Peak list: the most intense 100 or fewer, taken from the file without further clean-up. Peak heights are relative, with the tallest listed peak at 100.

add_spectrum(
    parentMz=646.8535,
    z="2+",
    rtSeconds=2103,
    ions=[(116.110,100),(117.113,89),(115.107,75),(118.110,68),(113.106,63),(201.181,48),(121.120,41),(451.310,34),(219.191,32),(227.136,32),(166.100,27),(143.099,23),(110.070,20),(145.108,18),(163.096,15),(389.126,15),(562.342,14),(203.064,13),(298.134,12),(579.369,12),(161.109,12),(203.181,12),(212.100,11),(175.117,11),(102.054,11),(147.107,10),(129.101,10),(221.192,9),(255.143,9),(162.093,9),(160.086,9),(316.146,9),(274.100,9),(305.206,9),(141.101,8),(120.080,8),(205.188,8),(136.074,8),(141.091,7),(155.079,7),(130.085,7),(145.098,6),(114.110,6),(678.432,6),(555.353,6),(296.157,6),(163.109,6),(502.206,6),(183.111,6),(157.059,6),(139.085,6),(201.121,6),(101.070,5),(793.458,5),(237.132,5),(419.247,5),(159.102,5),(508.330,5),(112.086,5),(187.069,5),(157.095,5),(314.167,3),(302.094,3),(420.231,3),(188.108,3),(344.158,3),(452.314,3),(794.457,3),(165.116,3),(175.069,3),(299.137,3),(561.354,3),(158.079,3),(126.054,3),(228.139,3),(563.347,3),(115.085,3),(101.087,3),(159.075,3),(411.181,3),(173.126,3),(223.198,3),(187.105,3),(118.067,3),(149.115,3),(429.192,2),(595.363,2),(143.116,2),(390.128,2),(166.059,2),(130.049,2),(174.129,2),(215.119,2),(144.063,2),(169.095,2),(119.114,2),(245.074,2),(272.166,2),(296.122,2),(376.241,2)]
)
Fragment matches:
451.310	y1 +K[iTRAQ8plex]
579.369	y2 +Q
678.432	y3 +V
793.458	y4 +D
227.136	b2 +[Acetyl]-AL
314.167	b3 +S
429.192	b4 +D
561.354	y2-18
562.342	y2-17
296.157	b3-18
411.181	b4-18
101.070	Imm-Q
305.206	tag ion
113.106	reporter ion
114.110	reporter ion
115.107	reporter ion
116.110	reporter ion
117.113	reporter ion
118.110	reporter ion
119.114	reporter ion
121.120	reporter ion
228.139	b2 isotope
452.314	y1 isotope
563.347	y2-17 isotope
794.457	y4 isotope
Best candidate: [Acetyl]-ALSDADVQK[iTRAQ8plex]
Assignment confidence: 99%
Not ruled out: none found
PTMs: acetylation on the N-terminus and an iTRAQ 8-plex tag on K9; Molecular formula: C48[13C]7H93N14[15N]O20; Calculated monoisotopic mass: 1291.6927 Da; Species: Drosophila melanogaster; Order not shown by the fragments: A1-L2

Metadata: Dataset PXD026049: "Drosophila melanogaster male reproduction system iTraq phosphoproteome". This sample is of Drosophila melanogaster origin. Sample conditions: material: male reproductive system (testis, accessory gland, ejaculatory duct, ejaculatory bulb); extract: TiO2 phosphopeptide enrichment; mixed conditions: Wolbachia wMel-infected and uninfected males, 3 replicates each. The enzyme used for digestion was trypsin. These are HCD spectra acquired on Q Exactive HF.